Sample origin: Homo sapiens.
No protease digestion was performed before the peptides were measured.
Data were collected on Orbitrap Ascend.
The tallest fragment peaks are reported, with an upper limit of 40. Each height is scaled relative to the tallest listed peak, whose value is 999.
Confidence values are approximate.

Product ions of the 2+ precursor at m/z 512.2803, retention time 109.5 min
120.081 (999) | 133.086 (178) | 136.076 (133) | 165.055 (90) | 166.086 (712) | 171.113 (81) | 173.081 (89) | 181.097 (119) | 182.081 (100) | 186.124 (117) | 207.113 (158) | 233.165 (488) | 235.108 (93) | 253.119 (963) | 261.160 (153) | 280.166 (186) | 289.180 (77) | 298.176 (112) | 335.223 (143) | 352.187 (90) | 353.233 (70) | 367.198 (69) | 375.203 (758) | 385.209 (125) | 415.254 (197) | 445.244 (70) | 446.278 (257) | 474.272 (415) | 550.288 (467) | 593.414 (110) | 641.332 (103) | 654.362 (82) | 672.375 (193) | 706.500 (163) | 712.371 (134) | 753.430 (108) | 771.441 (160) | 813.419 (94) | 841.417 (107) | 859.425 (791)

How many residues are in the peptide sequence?
A total of 9 residues.

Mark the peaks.
F immonium 120.081, y1 166.086, a2 233.165, y2-H2O 235.108, y2 253.119, b2 261.160, VPT-H2O internal 280.166, VPT internal 298.176, y3 352.187, b3 375.203, PTVS internal 385.209, a4 446.278, b4 474.272, y5 550.288, b6-H2O 654.362, b6 672.375, b7-H2O 753.430, b7 771.441

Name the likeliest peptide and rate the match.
{"FINVPTVSF": "99%"}

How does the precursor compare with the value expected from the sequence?
Referenced to the computed m/z of 512.2791, the error is +2.3 ppm.

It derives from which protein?
Carboxylesterase 3 (CES3, Q6UWW8), residues 417 to 425.

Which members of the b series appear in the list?
b2, b3, b4, b6 and b7.